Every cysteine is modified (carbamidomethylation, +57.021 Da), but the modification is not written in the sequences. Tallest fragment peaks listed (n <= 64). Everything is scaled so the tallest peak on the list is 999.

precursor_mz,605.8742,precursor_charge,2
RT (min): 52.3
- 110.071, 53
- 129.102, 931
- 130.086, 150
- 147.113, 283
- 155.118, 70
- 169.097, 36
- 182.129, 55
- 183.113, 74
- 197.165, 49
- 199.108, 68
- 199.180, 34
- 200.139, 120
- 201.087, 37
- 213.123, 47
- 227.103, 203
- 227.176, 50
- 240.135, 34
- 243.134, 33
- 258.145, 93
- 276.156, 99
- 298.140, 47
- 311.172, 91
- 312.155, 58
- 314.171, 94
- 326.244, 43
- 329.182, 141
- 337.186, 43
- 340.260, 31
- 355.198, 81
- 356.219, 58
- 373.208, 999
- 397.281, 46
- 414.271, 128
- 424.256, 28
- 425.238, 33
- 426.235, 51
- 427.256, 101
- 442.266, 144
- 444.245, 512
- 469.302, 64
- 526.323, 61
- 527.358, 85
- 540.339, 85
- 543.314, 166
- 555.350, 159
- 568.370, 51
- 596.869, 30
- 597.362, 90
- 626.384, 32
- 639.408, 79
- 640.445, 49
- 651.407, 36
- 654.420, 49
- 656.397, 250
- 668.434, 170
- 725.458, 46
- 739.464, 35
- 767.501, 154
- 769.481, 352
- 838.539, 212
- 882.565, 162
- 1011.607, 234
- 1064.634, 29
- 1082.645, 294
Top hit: KAEIILVAPEK (high, 99%)
Mods: none
Calculated mass: 1209.7333 Da
Precursor mass error: +0.5 ppm
Explained intensity: 90%
Bonds covered: 10 of 10
Assigned peaks: 373.208 is y3; 129.102 is y1-H2O; 444.245 is y4; 769.481 is y7; 1082.645 is y10; 147.113 is y1; 656.397 is y6; 1011.607 is y9; 838.539 is b8; 227.103 is internal-PE; 668.434 is b6; 543.314 is y5; 882.565 is y8; 555.350 is b5; 767.501 is b7; 130.086 is y1-NH3; 442.266 is b4; 329.182 is b3; 414.271 is a4; 200.139 is b2; 427.256 is internal-AEII; 276.156 is y2; 314.171 is internal-AEI; 258.145 is y2-H2O; 311.172 is b3-H2O; 597.362 is parent-NH3^2; 527.358 is a5; 355.198 is y3-H2O; 183.113 is b2-NH3; 199.108 is internal-PE-CO; 469.302 is internal-EIIL; 312.155 is b3-NH3; 356.219 is internal-EII; 182.129 is b2-H2O; 426.235 is y4-H2O; 227.176 is internal-II; 298.140 is internal-APE; 397.281 is internal-ILVA; 326.244 is internal-ILV; 201.087 is internal-AE; 169.097 is internal-AP; 651.407 is b6-NH3; 199.180 is internal-II-CO; 243.134 is internal-EI; 425.238 is b4-NH3; 340.260 is internal-IIL; 596.869 is parent-H2O^2; 1064.634 is b10; 424.256 is b4-H2O

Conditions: For digestion, trypsin was used. Fragmentation: HCD; instrument: Orbitrap Exploris 480.